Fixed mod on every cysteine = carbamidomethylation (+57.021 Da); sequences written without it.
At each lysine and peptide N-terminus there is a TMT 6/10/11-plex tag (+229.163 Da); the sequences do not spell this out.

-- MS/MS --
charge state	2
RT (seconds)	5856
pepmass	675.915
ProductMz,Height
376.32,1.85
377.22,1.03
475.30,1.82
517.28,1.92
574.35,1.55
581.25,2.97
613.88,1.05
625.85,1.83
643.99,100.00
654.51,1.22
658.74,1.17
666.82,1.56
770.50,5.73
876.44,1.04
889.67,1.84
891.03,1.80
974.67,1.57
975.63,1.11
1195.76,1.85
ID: M[Oxidation]GFPVVVK
Posterior probability: 0.90
Modifications: oxidation on M1
Formula: C58[13C]8H109N11[15N]2O14S
Calculated mass: 1349.8147 Da
Share of listed intensity explained: 10%
Backbone bonds with an ion: 3 of 7
Protein: Acetyl-CoA synthetase (PAPYR_6378, A0ABQ8UIG0)
Protein positions: 529-536
Taxon: Paratrimastix pyriformis
Neutral mass: 1349.815 Da
Peak labels:
  475.30 y2
  574.35 y3
  581.25 b3
  770.50 y5
  876.44 b6

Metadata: Biological source: Paratrimastix pyriformis. Sample details: material: cells; tmt channels: differential centrifugation subcellular fractions (LOPIT). The proteins underwent trypsin digestion. MS instrument: Orbitrap Fusion | fragmentation: CID. Low-resolution MS/MS; allow 0.5 m/z on fragment masses.